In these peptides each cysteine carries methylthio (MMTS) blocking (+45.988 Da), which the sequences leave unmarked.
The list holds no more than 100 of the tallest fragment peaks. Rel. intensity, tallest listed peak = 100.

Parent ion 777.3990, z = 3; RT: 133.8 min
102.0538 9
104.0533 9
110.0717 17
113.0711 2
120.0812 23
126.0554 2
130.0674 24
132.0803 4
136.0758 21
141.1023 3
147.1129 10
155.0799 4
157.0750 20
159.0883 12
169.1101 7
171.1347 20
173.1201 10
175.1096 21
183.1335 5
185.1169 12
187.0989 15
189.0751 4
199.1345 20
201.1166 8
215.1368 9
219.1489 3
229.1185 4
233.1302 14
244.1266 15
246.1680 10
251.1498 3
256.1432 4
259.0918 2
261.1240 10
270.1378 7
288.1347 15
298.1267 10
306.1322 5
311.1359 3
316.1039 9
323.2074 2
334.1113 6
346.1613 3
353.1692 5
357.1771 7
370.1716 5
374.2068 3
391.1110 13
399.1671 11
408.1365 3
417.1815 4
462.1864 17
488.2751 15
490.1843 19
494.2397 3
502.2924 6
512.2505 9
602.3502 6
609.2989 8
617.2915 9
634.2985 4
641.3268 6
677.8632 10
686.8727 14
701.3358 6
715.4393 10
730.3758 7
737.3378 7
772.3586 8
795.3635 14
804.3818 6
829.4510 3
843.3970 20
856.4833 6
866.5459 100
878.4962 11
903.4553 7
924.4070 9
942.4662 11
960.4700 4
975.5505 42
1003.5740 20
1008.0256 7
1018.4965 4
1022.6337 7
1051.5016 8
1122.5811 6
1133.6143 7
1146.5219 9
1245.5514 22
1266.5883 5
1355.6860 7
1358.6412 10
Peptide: EWTLMLHGTQSAPYIDQIVK (90%)
Modified residues: none
Mass error: -1.1 ppm
Bonds covered: 8 of 19
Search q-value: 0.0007
Protein match: Neuroendocrine convertase 2 (PCSK2, A0A8V0ZB97)
Location: 599-618
Organism: Gallus gallus
Observed mass: 2329.175 Da
Order taken from the database: E1-W2, L4-Q10, S11-A12, D16-V19
Fragment annotation:
y1 +K: 147.1129
y5: 602.3502
y6 +I: 715.4393
y7 +Y: 878.4962
y8 +P: 975.5505
y8^2+: 488.2751
y10 +SA: 1133.6143
y18^2+: 1008.0256
b3 +EWT: 417.1815
b3-18: 399.1671
b4-18: 512.2505
b9-18: 1051.5016
b11-18: 1266.5883
b11-17^2+: 634.2985
a1: 102.0538
a2: 288.1347
internal-IDQ: 357.1771
internal-PYI: 374.2068
internal-PYIDQ: 617.2915
internal-PYIDQI: 730.3758
M immonium: 104.0533
H immonium: 110.0717
Y immonium: 136.0758

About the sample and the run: The sample derives from Gallus gallus. Sample details: strain: specific-pathogen-free White Leghorn; material: spleen; time: 4 days post-infection. Proteolysis was carried out with trypsin. Measured on Q Exactive.